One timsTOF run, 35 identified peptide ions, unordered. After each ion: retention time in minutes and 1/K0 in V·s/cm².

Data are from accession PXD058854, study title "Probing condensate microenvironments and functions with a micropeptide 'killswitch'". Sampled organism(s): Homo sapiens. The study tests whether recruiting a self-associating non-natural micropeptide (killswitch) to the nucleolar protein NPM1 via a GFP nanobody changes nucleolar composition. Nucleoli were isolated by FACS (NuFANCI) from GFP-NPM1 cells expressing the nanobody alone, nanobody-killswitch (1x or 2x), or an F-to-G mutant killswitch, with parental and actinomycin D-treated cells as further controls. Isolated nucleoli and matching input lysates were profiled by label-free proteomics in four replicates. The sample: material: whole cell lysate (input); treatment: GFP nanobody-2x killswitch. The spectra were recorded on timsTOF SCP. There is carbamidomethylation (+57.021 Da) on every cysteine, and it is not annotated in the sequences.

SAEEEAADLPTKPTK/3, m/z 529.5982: 18.0 min, 1/K0 0.826
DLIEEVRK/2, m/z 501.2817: 15.0 min, 1/K0 0.852
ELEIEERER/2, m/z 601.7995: 16.9 min, 1/K0 0.911
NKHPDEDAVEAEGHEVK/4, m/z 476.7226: 12.7 min, 1/K0 0.813
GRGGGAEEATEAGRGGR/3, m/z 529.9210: 10.8 min, 1/K0 0.835
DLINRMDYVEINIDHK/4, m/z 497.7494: 40.0 min, 1/K0 0.769
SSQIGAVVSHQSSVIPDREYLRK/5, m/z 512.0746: 29.6 min, 1/K0 0.786
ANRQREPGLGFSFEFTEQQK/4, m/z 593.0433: 38.2 min, 1/K0 0.886
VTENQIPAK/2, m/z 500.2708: 13.7 min, 1/K0 0.830
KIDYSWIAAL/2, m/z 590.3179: 52.4 min, 1/K0 0.895
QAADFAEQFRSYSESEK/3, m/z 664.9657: 32.4 min, 1/K0 0.924
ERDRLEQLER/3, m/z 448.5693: 15.4 min, 1/K0 0.741
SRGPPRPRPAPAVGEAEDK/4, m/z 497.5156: 12.9 min, 1/K0 0.819
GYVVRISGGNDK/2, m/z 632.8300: 18.8 min, 1/K0 0.959
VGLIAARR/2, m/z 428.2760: 16.5 min, 1/K0 0.802
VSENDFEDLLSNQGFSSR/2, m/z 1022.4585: 46.2 min, 1/K0 1.176
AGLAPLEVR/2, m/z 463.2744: 31.0 min, 1/K0 0.810
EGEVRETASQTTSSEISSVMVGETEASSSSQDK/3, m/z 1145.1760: 33.7 min, 1/K0 1.090
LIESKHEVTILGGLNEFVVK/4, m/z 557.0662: 46.0 min, 1/K0 0.871
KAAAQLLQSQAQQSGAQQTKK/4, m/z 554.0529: 15.7 min, 1/K0 0.843
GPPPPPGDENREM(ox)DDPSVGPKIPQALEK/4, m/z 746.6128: 32.0 min, 1/K0 0.985
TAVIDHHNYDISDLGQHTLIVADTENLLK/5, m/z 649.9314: 47.4 min, 1/K0 0.916
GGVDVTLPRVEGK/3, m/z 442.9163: 29.8 min, 1/K0 0.775
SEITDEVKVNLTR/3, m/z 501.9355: 30.4 min, 1/K0 0.777
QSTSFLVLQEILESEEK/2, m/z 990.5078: 58.4 min, 1/K0 1.220
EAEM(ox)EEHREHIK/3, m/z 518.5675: 10.5 min, 1/K0 0.762
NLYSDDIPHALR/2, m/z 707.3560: 31.6 min, 1/K0 1.007
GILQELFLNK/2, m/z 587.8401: 53.5 min, 1/K0 0.907
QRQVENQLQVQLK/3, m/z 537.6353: 24.6 min, 1/K0 0.786
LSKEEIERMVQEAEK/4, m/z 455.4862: 37.3 min, 1/K0 0.780
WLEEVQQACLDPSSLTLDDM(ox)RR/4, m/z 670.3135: 49.8 min, 1/K0 0.930
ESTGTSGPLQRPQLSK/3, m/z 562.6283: 19.9 min, 1/K0 0.790
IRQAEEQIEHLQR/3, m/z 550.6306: 17.8 min, 1/K0 0.842
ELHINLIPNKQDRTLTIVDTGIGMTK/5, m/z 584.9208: 44.6 min, 1/K0 0.887
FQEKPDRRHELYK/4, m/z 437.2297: 11.8 min, 1/K0 0.737